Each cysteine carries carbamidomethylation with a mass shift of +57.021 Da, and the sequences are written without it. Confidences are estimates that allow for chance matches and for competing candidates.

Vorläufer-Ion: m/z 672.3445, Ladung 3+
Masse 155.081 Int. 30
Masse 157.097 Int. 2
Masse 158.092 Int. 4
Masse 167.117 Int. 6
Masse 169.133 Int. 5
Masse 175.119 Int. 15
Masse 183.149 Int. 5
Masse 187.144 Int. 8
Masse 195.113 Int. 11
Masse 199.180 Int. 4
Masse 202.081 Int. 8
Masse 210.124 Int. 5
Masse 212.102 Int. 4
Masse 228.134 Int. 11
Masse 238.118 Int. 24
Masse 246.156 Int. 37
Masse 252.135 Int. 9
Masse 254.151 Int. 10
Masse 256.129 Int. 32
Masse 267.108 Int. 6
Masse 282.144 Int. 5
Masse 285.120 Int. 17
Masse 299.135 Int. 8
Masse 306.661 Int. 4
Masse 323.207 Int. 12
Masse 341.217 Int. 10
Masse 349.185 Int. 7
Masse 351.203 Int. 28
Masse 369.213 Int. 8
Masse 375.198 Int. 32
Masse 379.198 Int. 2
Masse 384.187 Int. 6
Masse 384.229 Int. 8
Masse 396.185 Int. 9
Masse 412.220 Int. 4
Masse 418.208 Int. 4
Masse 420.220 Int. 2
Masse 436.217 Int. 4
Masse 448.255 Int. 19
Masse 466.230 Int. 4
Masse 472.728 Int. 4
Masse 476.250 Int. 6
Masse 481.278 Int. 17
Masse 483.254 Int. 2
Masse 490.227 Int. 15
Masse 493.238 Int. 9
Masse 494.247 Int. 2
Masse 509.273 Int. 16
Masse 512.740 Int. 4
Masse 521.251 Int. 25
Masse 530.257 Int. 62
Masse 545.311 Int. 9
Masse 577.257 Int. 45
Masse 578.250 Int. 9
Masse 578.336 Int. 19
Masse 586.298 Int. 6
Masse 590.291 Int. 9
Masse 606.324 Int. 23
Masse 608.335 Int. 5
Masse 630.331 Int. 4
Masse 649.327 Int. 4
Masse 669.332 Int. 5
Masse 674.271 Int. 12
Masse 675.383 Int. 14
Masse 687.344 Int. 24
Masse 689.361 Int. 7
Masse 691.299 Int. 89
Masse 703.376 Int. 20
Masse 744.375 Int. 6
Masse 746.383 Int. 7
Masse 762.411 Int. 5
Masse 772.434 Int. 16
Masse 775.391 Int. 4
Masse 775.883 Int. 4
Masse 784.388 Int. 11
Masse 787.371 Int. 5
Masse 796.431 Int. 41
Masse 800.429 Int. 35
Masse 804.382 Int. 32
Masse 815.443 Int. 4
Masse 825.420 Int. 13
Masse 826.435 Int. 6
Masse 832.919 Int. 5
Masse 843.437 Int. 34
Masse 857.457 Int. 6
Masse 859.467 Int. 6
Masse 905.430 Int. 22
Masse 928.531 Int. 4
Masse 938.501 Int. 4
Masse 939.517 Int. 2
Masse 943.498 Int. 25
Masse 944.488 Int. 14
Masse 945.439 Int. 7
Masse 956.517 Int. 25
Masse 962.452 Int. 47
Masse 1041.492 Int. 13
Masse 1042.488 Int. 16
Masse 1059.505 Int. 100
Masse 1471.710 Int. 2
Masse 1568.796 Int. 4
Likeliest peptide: VGPPPPPSGGLPGTLNSDEAR
Est. probability: 99%
Mods: none; Precursor error: -0.1 ppm; Explained intensity: 68%; Bond coverage: 16 of 20; Source protein: 16 kDa subunit of oxygen evolving system of photosystem II (C6SXP3); Residues: 93-113; Protein's organism: Glycine max; Measured neutral mass: 2014.012 Da
Peak assignments: 175.12 -> y1, 246.16 -> y2, 375.20 -> y3, 490.23 -> y4, 577.26 -> y5, 691.30 -> y6, 804.38 -> y7, 905.43 -> y8, 962.45 -> y9, 1059.51 -> y10, 530.26 -> y10++, 784.39 -> y16++, 832.92 -> y17++, 157.10 -> b2, 254.15 -> b3, 351.20 -> b4, 448.26 -> b5, 545.31 -> b6, 843.44 -> b10, 956.52 -> b11, 158.09 -> y1-NH3, 674.27 -> y6-NH3, 472.73 -> y9-H2O++, 1041.49 -> y10-H2O, 1042.49 -> y10-NH3, 521.25 -> y10-H2O++, 825.42 -> b10-H2O, 938.50 -> b11-H2O, 323.21 -> a4, 815.44 -> a10, 928.53 -> a11, 155.08 -> internal-GP, 167.12 -> internal-PP-CO, 195.11 -> internal-PP, 202.08 -> internal-NS, 228.13 -> internal-LN, 238.12 -> internal-PGT-H2O, 252.14 -> internal-GPP, 256.13 -> internal-PGT, 282.14 -> internal-PPS, 299.14 -> internal-PSGG, 349.19 -> internal-GPPP, 369.21 -> internal-LPGT, 379.20 -> internal-PPPS, 396.19 -> internal-PPSGG, 412.22 -> internal-PSGGL, 436.22 -> internal-PPPSG, 476.25 -> internal-PPPPS, 483.25 -> internal-PGTLN, 493.24 -> internal-PPPSGG, 509.27 -> internal-PPSGGL

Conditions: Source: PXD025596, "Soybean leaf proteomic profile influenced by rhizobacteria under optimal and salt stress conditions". Species of origin: Glycine max. Sample conditions: material: leaf; setting: growth chamber, vermiculite; time: 28 days after planting. Protease: trypsin. The instrument in this experiment was Q Exactive HF.